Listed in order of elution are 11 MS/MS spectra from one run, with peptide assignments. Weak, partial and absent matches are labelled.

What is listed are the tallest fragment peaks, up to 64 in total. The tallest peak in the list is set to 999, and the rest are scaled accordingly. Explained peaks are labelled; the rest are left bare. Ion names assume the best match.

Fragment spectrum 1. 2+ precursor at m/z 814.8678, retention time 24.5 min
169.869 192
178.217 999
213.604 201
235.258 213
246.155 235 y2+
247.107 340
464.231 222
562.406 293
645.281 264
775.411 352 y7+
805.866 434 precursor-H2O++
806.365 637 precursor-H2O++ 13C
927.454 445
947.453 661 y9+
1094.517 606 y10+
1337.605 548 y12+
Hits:
- QYDQFGDDKSQAAR | 90%
Molecular formula: C68H101N21O26; Bond coverage: 5 of 13; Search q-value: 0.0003; Protein match: DnaJ homolog subfamily B member 12 (DNAJB12, Q9NXW2); Residues: 169-182

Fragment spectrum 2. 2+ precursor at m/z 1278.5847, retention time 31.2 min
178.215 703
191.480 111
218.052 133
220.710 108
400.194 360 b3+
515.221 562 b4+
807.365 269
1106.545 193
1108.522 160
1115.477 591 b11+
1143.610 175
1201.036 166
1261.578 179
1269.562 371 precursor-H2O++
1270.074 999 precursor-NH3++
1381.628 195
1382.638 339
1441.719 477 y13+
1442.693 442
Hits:
- RQDDATGAGQDSENEVSLVSGHQR | 60%

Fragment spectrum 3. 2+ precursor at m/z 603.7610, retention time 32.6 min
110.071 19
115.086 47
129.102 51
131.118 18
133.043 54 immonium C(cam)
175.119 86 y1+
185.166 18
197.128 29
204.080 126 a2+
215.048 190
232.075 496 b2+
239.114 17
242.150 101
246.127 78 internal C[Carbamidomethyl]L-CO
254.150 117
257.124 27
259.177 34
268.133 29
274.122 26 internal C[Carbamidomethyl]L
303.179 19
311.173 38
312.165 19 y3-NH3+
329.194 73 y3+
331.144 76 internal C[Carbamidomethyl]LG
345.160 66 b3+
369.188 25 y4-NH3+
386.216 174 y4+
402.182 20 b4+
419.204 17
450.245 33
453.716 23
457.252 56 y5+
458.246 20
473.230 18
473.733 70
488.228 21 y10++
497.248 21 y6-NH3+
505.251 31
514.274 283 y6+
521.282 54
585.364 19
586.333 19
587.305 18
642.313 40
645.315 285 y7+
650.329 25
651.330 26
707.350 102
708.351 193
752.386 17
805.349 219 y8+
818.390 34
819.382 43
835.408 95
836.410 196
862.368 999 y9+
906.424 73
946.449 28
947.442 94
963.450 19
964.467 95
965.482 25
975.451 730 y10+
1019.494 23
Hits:
- AC[Carbamidomethyl]LGC[Carbamidomethyl]MGAGPGR | 99%
Molecular formula: C46H79N17O15S3; Bond coverage: 9 of 11; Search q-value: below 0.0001; Protein match: Protein disulfide isomerase CRELD1 (CRELD1, Q96HD1); Residues: 277-288
Probably co-isolated: GALQQGEAFQR, charge 2, m/z 602.81; its peaks: b3+ 242.150, y2+ 303.179, y3+ 450.245, y4+ 521.282, y5+ 650.329, y6+ 707.350, y7+ 835.408

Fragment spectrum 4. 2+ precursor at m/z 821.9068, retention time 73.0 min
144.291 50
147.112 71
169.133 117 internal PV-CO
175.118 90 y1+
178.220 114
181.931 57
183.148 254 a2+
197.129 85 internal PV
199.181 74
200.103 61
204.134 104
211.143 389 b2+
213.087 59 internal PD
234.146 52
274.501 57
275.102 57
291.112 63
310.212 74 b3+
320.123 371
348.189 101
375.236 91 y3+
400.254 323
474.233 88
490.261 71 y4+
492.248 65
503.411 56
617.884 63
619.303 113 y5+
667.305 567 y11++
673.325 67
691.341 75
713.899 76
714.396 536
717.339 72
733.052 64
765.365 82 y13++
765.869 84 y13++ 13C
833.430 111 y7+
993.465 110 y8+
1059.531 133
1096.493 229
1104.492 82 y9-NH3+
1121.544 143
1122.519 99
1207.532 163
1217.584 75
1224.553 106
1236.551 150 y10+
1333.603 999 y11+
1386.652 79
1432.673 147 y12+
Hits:
- IPVPDQC[Carbamidomethyl]TIEDTVR | 99%
Molecular formula: C69H115N19O25S; Bond coverage: 10 of 13; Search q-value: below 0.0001; Protein match: Ventricular zone-expressed PH domain-containing protein homolog 1 (VEPH1, Q14D04); Residues: 569-582
Probably co-isolated: DGFVQDEGTM[Oxidation]FPVGK, charge 2, m/z 821.87; its peaks: y1+ 147.112, y2+ 204.134, b3+ 320.123, y4+ 400.254, y10+ 1096.493, y11+ 1224.553

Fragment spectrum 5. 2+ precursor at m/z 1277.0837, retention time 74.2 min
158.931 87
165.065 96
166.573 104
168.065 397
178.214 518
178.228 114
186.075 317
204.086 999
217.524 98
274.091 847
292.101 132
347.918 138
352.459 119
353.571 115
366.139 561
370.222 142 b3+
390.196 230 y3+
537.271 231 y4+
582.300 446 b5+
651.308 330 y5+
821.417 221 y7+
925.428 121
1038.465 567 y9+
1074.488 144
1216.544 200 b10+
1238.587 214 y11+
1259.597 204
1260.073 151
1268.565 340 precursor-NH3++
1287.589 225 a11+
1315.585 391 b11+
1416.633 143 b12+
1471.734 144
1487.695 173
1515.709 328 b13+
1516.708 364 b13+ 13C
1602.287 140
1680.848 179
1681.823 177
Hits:
- NRVPDSC[Carbamidomethyl]C[Carbamidomethyl]INVTVGC[Carbamidomethyl]GINFNEK | 90%
Molecular formula: C104H169N33O36S3; Bond coverage: 10 of 21; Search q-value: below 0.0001; Protein match: CD63 antigen (CD63, P08962); Residues: 163-184

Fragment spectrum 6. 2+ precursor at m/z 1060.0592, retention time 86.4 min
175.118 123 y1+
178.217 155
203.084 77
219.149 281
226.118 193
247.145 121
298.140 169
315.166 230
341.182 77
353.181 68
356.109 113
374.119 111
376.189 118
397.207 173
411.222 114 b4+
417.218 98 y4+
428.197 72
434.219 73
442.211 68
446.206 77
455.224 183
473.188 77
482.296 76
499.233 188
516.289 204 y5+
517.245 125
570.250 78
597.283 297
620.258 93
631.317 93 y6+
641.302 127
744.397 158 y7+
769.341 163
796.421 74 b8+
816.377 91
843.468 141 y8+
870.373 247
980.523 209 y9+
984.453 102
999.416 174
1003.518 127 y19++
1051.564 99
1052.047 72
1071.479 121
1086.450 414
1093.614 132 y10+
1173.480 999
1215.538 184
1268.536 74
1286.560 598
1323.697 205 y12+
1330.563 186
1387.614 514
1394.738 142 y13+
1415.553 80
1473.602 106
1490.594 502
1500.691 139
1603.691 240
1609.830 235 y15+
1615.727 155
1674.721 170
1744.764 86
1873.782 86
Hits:
- IPAEVSQATELHVLDVAGNR | 99%
Molecular formula: C91H151N27O31; Bond coverage: 13 of 19; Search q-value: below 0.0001; Protein match: Leucine-rich repeat-containing protein 1 (LRRC1, Q9BTT6); Residues: 350-369
Probably co-isolated: FVEEDLTLSSETGDYC[Carbamidomethyl]VR, charge 2, m/z 1060.48; its peaks: b2+ 247.145, b3+ 376.189, y3+ 434.219, y4+ 597.283, b5+ 620.258, y7+ 870.373, y8+ 999.416, y9+ 1086.450, y10+ 1173.480, y11+ 1286.560, y12+ 1387.614, y13+ 1500.691, y14+ 1615.727, y15+ 1744.764

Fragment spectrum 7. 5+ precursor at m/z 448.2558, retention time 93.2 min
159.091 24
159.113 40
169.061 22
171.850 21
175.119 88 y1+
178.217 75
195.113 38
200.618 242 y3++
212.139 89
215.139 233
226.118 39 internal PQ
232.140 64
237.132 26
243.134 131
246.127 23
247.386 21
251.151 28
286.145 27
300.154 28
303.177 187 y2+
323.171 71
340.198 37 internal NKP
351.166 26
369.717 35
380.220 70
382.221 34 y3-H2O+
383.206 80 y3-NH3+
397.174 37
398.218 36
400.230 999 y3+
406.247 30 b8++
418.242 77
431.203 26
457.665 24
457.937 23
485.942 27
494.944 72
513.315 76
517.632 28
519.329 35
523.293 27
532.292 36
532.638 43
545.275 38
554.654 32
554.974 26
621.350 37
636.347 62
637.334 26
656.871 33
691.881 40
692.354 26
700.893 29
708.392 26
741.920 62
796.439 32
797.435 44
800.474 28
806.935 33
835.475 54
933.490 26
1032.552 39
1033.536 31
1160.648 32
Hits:
- VGTVLGQRFLLPAENNKPQR | 60%

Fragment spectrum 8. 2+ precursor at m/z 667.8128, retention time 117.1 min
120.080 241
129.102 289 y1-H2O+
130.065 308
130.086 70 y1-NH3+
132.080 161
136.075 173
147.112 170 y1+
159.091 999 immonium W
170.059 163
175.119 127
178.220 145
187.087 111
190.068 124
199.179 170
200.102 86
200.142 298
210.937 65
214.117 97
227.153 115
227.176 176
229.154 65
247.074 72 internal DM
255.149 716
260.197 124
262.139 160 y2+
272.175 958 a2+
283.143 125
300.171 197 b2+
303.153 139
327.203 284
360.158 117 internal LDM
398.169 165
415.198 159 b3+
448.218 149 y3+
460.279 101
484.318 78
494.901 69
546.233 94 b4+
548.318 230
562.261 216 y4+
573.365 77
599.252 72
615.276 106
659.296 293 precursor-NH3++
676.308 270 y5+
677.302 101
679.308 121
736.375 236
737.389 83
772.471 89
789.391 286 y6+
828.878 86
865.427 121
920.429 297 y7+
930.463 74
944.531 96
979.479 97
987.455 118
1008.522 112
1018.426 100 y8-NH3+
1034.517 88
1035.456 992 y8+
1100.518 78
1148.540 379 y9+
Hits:
- WLDMLNNWDK | 99%
Molecular formula: C61H87N15O17S; Bond coverage: 9 of 9; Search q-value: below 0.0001; Protein match: TBC1 domain family member 10A (TBC1D10A, Q9BXI6); Residues: 86-95

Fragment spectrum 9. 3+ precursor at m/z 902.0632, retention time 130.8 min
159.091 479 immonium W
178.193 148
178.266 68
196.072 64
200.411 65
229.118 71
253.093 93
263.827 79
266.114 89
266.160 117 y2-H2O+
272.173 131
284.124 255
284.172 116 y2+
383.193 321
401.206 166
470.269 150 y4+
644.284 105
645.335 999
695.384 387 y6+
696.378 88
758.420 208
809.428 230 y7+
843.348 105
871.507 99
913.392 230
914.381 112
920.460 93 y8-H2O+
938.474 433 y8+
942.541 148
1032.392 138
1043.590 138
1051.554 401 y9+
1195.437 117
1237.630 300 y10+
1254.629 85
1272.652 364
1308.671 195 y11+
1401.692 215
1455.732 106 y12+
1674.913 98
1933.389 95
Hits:
- GGGGSSYMEEMYFAWLENPQSVHK | 90%
Molecular formula: C120H170N30O38S2; Bond coverage: 9 of 23; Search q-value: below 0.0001; Protein match: 2-oxoglutarate dehydrogenase-like, mitochondrial (OGDHL, Q9ULD0); Residues: 45-68

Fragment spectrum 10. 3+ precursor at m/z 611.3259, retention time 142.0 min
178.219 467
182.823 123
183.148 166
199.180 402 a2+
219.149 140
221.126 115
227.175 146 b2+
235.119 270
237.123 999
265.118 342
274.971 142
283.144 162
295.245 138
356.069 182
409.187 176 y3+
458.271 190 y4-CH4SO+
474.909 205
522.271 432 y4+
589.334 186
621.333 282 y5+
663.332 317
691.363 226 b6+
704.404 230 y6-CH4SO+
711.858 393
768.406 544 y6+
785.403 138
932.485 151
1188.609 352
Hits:
- IITTDFPLYFVIM[Oxidation]SR | 90%
Molecular formula: C87H134N18O23S; Bond coverage: 6 of 14; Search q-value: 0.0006; Protein match: Ankyrin-1 (ANK1, P16157); Residues: 1054-1068

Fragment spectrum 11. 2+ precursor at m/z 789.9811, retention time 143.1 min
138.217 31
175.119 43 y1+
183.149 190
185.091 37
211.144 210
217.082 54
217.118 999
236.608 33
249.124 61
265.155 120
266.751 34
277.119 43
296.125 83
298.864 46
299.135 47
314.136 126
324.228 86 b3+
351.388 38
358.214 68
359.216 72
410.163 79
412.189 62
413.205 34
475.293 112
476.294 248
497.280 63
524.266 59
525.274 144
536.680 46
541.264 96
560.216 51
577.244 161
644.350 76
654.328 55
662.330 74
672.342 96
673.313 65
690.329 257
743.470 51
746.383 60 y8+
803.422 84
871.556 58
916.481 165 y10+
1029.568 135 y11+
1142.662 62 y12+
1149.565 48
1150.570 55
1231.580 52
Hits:
- LLPLLLGLAAGSDLGR | 90%
Molecular formula: C72H127N19O20; Bond coverage: 6 of 15; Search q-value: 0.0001; Protein match: AP-5 complex subunit beta-1 (AP5B1, Q2VPB7); Residues: 120-135

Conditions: This one is from Homo sapiens. Sample conditions: material: retinal pigment epithelium, organelle-enriched fraction; clinical group: early AMD (Minnesota Grading System stage 2). Protease for the digest: trypsin. Instrument for these spectra: Orbitrap Fusion Lumos.